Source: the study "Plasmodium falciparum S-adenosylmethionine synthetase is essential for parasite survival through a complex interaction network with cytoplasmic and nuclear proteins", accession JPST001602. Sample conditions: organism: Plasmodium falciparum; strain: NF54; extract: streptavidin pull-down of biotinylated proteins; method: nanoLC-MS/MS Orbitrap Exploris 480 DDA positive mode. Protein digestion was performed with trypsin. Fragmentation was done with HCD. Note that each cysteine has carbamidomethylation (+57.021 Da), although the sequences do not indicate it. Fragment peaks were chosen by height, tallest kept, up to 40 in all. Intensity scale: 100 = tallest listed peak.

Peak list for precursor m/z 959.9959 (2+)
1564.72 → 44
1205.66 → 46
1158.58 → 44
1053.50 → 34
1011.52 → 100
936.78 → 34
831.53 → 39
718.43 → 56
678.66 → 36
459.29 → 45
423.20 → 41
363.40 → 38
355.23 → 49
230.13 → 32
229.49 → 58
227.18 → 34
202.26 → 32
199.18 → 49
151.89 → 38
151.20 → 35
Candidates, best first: {"LLQMQFFPEYYVVNK": "90%"}
Modifications: none | Calculated mass: 1917.9699 Da | Error: +3.8 ppm | Intensity explained: 41% | Order not shown by the fragments: M4-F6, P8-Y11, V12-K15
Peak annotations:
1564.72 → 44 = y(12)
1205.66 → 46 = unassigned
1158.58 → 44 = y(9)
1053.50 → 34 = unassigned
1011.52 → 100 = y(8)
936.78 → 34 = unassigned
831.53 → 39 = unassigned
718.43 → 56 = unassigned
678.66 → 36 = unassigned
459.29 → 45 = y(4)
423.20 → 41 = unassigned
363.40 → 38 = unassigned
355.23 → 49 = b(3)
230.13 → 32 = unassigned
229.49 → 58 = unassigned
227.18 → 34 = b(2)
202.26 → 32 = unassigned
199.18 → 49 = a(2)
151.89 → 38 = unassigned
151.20 → 35 = unassigned